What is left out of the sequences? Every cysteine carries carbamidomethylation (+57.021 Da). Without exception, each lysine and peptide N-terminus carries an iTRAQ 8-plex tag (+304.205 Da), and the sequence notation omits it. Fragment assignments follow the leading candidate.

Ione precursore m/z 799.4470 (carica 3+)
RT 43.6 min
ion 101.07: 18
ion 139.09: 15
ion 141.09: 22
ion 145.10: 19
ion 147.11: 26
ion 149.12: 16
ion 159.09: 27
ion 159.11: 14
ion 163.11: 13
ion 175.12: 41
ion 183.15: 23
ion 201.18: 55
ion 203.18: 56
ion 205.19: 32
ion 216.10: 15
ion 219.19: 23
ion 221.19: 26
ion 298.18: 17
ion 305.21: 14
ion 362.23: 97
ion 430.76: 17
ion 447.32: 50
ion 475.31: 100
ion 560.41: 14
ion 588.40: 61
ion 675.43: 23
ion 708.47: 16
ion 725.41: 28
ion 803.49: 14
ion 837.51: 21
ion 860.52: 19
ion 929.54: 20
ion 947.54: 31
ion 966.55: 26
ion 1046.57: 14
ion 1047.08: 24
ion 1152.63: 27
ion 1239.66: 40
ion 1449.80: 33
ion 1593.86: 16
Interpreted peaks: y1 (175.12); y3 (708.47); y4 (837.51); y5 (966.55); y6 (1152.63); y7 (1239.66); y9 (1449.80); y9(2+) (725.41); y11 (1593.86); b1 (362.23); b2 (475.31); b3 (588.40); b4 (675.43); b5 (803.49); b6 (860.52); b7 (947.54); b7-18 (929.54); a2 (447.32); a3 (560.41); internal-SQ (216.10); internal-SPL (298.18); immonium Q (101.07); immonium W (159.09)
Candidates, best first:
- GLLSQGSPLSWEETKR | 99%
Mods: only the fixed ones
Chemical formula: C92[13C]14H174N28[15N]2O32
Precursor error: -5.4 ppm
Intensity explained: 65%
Cleavages seen: 13 of 15
Organism: Capra hircus
Neutral mass: 2395.319 Da

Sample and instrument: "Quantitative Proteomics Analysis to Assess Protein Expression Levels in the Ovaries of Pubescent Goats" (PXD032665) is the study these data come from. The biological material was derived from Capra hircus. The study compares ovarian protein abundance between prepubertal and pubertal goats of an indigenous breed to find proteins linked to puberty onset. Left ovaries from three prepubertal and three pubertal goats were labelled with iTRAQ, pooled and analysed together by LC-MS/MS. Sample details: strain: Anhui white goat; material: ovary; itraq mix: prepubertal and pubertal ovaries. Peptides were generated by digestion with trypsin. Instrument | Q Exactive HF.